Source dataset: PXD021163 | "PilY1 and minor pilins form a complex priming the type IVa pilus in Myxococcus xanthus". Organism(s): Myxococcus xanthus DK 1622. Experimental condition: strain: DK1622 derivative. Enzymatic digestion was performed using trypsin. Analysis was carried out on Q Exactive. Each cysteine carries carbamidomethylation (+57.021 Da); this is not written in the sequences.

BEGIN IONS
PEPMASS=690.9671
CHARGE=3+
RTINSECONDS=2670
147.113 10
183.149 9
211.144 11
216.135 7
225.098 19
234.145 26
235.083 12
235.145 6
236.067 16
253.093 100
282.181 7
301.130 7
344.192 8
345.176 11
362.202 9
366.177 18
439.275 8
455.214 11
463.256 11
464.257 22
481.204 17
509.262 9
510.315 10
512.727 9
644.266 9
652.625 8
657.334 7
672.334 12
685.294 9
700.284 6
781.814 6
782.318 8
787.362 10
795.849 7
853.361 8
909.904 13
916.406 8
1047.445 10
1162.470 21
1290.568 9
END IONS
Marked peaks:
147.11  y1
234.15  y2
362.20  y3
672.33  y5
787.36  y6
916.41  y7
1047.45  y8
1162.47  y9
1290.57  y10
795.85  y12++
853.36  y13++
909.90  y14++
652.63  y15+++
253.09  b2
366.18  b3
481.20  b4
644.27  b5
455.21  b7++
512.73  b8++
700.28  b11++
781.81  b12++
216.14  y2-H2O
344.19  y3-H2O
345.18  y3-NH3
235.08  b2-H2O
225.10  a2
685.29  precursor-NH3+++
301.13  int YH
782.32  b12++ isotope
Sequences that fit:
#1 DHLDYHKDMEDYFQSK [very strong, 99%]
Modified residues: none
Mass error: +0.3 ppm
Matched intensity: 78%
Backbone bonds with an ion: 15 of 15
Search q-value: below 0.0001
Protein: UDP-N-acetylmuramoyl-L-alanyl-D-glutamate--2,6-diaminopimelate ligase (murE, Q1D0S5)
Taxon: Myxococcus xanthus
Observed mass: 2069.879 Da